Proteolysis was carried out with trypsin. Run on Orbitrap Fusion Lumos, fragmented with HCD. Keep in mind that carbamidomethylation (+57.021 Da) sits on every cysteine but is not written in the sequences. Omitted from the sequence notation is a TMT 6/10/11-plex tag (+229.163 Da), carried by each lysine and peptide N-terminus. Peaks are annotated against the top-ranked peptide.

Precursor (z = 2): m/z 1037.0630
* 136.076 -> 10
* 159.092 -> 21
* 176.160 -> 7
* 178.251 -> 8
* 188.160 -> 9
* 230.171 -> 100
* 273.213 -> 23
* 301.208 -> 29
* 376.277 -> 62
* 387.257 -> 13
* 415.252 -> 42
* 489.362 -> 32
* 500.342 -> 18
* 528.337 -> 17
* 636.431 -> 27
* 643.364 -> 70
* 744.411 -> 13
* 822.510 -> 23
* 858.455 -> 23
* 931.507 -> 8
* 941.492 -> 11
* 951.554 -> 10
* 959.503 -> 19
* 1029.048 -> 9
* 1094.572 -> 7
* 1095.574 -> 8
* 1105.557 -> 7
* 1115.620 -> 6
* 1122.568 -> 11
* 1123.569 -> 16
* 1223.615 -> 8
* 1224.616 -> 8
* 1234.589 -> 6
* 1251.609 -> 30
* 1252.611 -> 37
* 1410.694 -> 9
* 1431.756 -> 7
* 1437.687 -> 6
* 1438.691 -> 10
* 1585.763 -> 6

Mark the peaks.
376.277 [y1+ +K]; 489.362 [y2+ +I]; 636.431 [y3+ +F]; 822.510 [y4+ +W]; 951.554 [y5+ +E]; 301.208 [b1+ +A]; 415.252 [b2+ +N]; 528.337 [b3+ +L]; 643.364 [b4+ +D]; 744.411 [b5+ +T]; 858.455 [b6+ +N]; 959.503 [b7+ +T]; 1122.568 [b8+ +Y]; 1251.609 [b9+ +E]; 1437.687 [b10+ +W]; 941.492 [b7-H2O+]; 1234.589 [b9-NH3+]; 273.213 [a1+]; 387.257 [a2+]; 500.342 [a3+]; 931.507 [a7+]; 1094.572 [a8+]; 1223.615 [a9+]; 136.076 [imm. Y]; 159.092 [imm. W]; 230.171 [intact tag]; 1095.574 [a8+ isotope]; 1224.616 [a9+ isotope]; 1252.611 [b9+ isotope]; 1438.691 [b10+ isotope]

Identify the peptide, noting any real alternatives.
ANLDTNTYEWFIK
Confidence in the match: confident
Alternatives: none

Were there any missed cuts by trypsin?
No missed sites.

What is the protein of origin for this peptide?
protein-glutamate O-methyltransferase (Dhaf_4203, B8FTW8), residues 2 to 14.